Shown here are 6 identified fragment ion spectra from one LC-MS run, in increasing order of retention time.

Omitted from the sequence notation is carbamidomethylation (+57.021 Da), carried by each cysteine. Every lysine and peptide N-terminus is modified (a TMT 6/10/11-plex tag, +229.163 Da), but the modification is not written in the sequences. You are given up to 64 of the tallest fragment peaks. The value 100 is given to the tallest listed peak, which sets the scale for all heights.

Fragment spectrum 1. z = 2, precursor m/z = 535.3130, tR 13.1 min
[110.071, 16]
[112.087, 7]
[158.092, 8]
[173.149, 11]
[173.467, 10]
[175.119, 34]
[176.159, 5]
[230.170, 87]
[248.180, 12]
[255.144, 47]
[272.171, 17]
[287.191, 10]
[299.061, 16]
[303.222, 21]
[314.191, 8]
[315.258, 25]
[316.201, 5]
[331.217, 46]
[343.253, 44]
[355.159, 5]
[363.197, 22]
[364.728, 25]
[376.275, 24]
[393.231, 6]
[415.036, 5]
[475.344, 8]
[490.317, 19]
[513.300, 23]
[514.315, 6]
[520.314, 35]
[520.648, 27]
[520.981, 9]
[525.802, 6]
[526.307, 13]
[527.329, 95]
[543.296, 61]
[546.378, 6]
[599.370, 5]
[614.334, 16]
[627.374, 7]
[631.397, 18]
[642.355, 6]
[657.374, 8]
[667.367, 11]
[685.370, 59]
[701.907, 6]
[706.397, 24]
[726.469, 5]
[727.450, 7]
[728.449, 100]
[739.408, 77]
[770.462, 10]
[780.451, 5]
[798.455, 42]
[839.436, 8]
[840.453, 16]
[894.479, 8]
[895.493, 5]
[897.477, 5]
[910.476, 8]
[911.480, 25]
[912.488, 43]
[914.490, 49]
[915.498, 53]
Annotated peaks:
R-NH3 immonium	112.087
y1-NH3	158.092
y1	175.119
whole tag	230.170
y2-NH3	255.144
y2	272.171
a1	303.222
b1	331.217
int(PDAA)	355.159
precursor-H2O 2+	526.307
y5	527.329
b3	543.296
b4	614.334
y6	642.355
a5	657.374
b5	685.370
y7	739.408
a6	770.462
b6-H2O	780.451
b6	798.455
Proposed sequence: TPDAALPR
Estimated confidence: almost certain, 99%
Theoretical neutral mass: 1068.6130 Da | Error: -1.5 ppm

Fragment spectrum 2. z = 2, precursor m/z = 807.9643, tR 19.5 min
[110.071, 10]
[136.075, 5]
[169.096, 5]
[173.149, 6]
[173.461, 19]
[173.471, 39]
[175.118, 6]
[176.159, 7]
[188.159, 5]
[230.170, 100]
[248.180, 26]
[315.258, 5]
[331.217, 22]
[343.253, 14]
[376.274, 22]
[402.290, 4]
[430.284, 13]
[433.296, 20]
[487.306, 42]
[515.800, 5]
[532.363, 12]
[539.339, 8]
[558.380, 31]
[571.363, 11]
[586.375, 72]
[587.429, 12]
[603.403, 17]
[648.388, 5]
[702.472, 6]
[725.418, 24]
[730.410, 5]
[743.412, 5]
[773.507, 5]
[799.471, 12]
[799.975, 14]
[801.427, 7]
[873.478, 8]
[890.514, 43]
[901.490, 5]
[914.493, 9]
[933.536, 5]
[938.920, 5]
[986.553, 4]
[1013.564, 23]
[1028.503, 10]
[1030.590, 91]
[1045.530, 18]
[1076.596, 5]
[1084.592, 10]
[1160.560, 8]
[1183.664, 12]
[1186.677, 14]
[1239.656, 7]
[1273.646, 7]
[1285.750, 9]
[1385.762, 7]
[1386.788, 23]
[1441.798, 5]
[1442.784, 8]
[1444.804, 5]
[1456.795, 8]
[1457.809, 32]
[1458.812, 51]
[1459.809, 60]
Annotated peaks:
Y immonium	136.075
whole tag	230.170
y1	376.274
y2	539.339
b1	587.429
y3	725.418
b4	890.514
y6	1028.503
b5	1076.596
b6	1239.656
Proposed sequence: KMGDWYK
Estimated confidence: highly likely, 90%
Theoretical neutral mass: 1613.9208 Da | Error: -4.2 ppm

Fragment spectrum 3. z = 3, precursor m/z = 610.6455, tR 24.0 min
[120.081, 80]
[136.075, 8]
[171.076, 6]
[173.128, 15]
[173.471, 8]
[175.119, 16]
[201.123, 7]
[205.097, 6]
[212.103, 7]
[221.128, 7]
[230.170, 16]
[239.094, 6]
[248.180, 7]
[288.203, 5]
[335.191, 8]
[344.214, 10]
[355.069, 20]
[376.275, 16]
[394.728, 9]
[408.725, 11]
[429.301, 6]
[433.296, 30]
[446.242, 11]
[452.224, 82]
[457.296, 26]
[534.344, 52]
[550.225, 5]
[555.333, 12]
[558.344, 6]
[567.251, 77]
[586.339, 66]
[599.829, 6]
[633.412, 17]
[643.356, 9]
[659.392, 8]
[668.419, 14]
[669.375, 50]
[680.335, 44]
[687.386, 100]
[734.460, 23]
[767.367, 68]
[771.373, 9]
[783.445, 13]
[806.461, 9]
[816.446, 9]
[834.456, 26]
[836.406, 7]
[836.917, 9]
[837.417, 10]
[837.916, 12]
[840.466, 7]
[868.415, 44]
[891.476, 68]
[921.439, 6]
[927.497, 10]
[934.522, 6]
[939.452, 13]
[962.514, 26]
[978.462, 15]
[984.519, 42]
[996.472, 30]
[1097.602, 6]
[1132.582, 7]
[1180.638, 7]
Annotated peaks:
F immonium	120.081
Y immonium	136.075
int(SI-CO)	173.128
y1	175.119
int(SI)	201.123
int(FG)	205.097
whole tag	230.170
b1	344.214
a2	429.301
y4	452.224
b2	457.296
y5-NH3	550.225
a3	558.344
y5	567.251
b3	586.339
a4	659.392
b4-H2O	669.375
y6	680.335
b4	687.386
y7	767.367
a5	806.461
b5-H2O	816.446
b5	834.456
y8	868.415
b6	891.476
y9-H2O	921.439
a7	934.522
y9	939.452
b7	962.514
y10-H2O	978.462
y10	996.472
b9-H2O	1132.582
Proposed sequence: NLETFGATSIDGGYR
Estimated confidence: almost certain, 99%
Theoretical neutral mass: 1828.9158 Da | Error: -0.6 ppm

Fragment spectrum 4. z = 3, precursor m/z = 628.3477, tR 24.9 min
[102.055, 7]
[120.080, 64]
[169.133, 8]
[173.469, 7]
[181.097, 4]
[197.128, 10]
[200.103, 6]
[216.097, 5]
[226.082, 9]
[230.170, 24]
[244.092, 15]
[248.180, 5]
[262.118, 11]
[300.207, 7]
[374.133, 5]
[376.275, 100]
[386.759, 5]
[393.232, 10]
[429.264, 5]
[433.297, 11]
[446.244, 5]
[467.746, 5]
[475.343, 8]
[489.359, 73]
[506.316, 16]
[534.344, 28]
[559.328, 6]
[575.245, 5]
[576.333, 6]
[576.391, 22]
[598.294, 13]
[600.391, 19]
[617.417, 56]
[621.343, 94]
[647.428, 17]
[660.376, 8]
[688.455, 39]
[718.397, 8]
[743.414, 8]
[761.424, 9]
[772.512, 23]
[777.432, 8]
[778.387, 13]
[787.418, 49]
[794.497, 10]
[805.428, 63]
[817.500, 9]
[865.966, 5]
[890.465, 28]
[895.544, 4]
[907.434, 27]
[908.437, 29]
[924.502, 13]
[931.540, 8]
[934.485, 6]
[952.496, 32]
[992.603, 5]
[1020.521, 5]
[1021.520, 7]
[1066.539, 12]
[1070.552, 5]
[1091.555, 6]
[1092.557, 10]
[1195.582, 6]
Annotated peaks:
E immonium	102.055
F immonium	120.080
int(AQ)	200.103
int(NE-CO)	216.097
int(NE-H2O)	226.082
whole tag	230.170
int(NE)	244.092
int(FN)	262.118
y1	376.275
b1	393.232
y2	489.359
b2	506.316
int(PSFNE)	575.245
y3-NH3	600.391
y3	617.417
b3	621.343
y4	688.455
b4	718.397
a5	777.432
b5-H2O	787.418
b5	805.428
y5	817.500
a6	924.502
y6	931.540
b6-H2O	934.485
b6	952.496
b7	1066.539
b8	1195.582
Proposed sequence: YIDPSFNEAQIK
Estimated confidence: almost certain, 99%
Theoretical neutral mass: 1882.0242 Da | Error: -1.6 ppm

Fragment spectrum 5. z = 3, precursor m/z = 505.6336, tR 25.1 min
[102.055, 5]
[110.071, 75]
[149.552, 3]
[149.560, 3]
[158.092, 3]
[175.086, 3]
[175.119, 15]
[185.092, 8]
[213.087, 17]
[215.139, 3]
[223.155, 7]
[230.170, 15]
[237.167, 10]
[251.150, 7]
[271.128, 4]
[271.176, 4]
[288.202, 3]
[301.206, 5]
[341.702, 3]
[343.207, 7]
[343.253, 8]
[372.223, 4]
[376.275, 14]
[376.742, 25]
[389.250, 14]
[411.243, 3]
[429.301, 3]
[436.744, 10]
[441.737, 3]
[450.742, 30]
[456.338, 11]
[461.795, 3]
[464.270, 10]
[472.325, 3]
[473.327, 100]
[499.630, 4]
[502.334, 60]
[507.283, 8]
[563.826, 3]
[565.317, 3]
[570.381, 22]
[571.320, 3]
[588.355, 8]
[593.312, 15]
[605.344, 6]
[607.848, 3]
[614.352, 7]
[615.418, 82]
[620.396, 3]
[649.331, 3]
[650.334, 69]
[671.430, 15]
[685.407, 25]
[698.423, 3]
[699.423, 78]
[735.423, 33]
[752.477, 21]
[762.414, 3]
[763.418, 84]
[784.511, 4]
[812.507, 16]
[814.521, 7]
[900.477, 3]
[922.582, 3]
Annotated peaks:
E immonium	102.055
H immonium	110.071
y1-NH3	158.092
y1	175.119
int(LT)	215.139
int(LH-CO)	223.155
whole tag	230.170
int(LH)	251.150
y2-NH3	271.176
y2	288.202
b1	301.206
y3-NH3	372.223
y6 2+	376.742
y3	389.250
b6-H2O 2+	441.737
b6 2+	450.742
y8 2+	461.795
b2	464.270
precursor-H2O 3+	499.630
y4	502.334
b7 2+	507.283
b8 2+	563.826
a3	565.317
b3	593.312
b9-H2O 2+	605.344
y10 2+	607.848
b9 2+	614.352
y5	615.418
b4	650.334
a5	735.423
y6	752.477
b5	763.418
b6	900.477
y8	922.582
Proposed sequence: AYEGLHLLTIR
Estimated confidence: almost certain, 99%
Theoretical neutral mass: 1513.8820 Da | Error: -2.0 ppm

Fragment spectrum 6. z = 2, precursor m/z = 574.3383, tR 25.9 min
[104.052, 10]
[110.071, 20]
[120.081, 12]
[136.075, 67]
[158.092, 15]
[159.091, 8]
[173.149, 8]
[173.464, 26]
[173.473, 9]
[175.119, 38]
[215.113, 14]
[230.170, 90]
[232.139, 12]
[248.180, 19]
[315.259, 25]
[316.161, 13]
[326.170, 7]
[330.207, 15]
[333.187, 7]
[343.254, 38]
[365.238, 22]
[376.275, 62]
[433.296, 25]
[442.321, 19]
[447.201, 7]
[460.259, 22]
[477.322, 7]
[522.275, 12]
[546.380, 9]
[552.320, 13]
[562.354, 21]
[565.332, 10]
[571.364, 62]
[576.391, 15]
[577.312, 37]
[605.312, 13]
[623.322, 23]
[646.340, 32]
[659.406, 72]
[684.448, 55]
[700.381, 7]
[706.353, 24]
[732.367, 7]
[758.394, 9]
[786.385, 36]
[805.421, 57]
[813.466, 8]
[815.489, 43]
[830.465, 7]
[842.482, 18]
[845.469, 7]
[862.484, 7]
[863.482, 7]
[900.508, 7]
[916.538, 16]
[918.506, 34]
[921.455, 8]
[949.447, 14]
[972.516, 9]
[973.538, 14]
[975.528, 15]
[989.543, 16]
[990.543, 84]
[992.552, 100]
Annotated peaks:
M immonium	104.052
y1-NH3	158.092
y1	175.119
y2-NH3	215.113
whole tag	230.170
y2	232.139
a1	315.259
y3-NH3	316.161
y3	333.187
b1	343.254
b2	442.321
y4-NH3	447.201
precursor-H2O 2+	565.332
b3	571.364
y5	577.312
b4	684.448
y6	706.353
y7	805.421
b5	815.489
b6	916.538
Proposed sequence: LVEIMTGR
Estimated confidence: almost certain, 99%
Theoretical neutral mass: 1146.6634 Da | Error: -1.2 ppm

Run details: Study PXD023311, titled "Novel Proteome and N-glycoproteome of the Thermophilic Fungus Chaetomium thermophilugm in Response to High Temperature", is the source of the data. The material is from Thermochaetoides thermophila. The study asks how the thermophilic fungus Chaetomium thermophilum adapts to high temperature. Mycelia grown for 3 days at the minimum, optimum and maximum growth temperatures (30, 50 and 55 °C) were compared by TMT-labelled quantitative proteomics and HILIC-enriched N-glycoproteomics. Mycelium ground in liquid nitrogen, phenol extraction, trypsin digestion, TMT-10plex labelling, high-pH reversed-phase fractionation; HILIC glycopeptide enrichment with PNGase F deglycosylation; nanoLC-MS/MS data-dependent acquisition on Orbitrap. The sample: strain: CGMCC 3.17990; material: mycelium; medium: CCM medium; time: 3 days growth; temperature: 30, 50 and 55 °C mixed in one TMT set; fraction: 1. Digestion was done with trypsin. Spectra were acquired by HCD fragmentation; the instrument was Q Exactive Plus.